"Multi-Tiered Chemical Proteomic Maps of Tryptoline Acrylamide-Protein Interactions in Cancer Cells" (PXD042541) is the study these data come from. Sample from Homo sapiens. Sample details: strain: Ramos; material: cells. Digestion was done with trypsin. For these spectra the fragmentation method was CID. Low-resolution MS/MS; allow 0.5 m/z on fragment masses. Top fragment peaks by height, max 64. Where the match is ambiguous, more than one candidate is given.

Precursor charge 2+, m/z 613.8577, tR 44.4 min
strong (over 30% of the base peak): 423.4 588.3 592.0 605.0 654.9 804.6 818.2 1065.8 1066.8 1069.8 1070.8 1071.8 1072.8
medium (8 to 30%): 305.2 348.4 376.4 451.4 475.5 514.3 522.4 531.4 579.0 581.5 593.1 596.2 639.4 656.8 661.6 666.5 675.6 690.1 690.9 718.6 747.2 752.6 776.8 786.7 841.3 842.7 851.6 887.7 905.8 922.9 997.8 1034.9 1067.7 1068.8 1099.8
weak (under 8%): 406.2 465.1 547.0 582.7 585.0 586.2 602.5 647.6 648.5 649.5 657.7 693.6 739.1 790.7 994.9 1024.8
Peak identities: 423.4 is y(3), 639.4 is y(5), 752.6 is y(6), 851.6 is y(7), 376.4 is b(1), 475.5 is b(2), 675.6 is b(4), 804.6 is b(5), 905.8 is b(6), 786.7 is b(5)-H2O, 348.4 is a(1), 647.6 is a(4), 1024.8 is a(7), 605.0 is p-H2O++
Likeliest peptide: [+304.2071]-AVLSETFR
How sure: 0.99
Modifications: a TMTpro tag on the N-terminus
Elemental formula: C49[13C]7H92N12[15N]2O16
Share of listed intensity explained: 23%
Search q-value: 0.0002
From protein: DNA replication ATP-dependent helicase/nuclease DNA2 (DNA2, P51530)
Organism: Homo sapiens
Order taken from the database: F7-R8